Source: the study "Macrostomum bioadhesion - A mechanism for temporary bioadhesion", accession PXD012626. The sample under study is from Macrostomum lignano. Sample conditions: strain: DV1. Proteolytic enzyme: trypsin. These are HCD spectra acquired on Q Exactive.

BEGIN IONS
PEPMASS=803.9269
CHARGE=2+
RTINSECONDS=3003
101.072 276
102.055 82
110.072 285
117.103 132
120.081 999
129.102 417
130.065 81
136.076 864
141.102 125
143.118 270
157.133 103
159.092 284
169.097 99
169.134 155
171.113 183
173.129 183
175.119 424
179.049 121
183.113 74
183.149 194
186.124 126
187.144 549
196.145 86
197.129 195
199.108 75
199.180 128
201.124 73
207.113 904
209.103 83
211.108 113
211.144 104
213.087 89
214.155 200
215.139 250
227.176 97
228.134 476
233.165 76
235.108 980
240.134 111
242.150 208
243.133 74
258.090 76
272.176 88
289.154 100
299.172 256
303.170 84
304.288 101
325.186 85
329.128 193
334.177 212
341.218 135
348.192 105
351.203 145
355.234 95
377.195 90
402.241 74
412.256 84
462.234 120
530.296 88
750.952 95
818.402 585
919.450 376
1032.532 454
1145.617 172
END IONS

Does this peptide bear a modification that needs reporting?
Yes. Reportable: carbamidomethylation on C9.

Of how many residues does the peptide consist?
Length: 14 residues.

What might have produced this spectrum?
YAVQLLTPC[Carbamidomethyl]AIMAR
Estimated probability: 0.99

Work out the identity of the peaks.
101.072 → Imm-Q
136.076 → Imm-Y
175.119 → y1
207.113 → a2
235.108 → b2
299.172 → internal-AVQ
329.128 → internal-PC[Carbamidomethyl]A
334.177 → b3
341.218 → internal-VQL
355.234 → internal-QLL
377.195 → y3
412.256 → internal-AVQL
462.234 → b4
818.402 → y7
919.450 → y8
1032.532 → y9
1145.617 → y10

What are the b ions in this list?
b2, b3 and b4.

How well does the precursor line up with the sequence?
Computed m/z 803.9258, giving +1.3 ppm error.

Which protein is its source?
RuvB-like helicase (BOX15_Mlig022910g5, A0A267FV70), residues 408 to 421; it is shared, with other genes numbering 2.

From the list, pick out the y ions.
y1, y3, y7, y8, y9 and y10.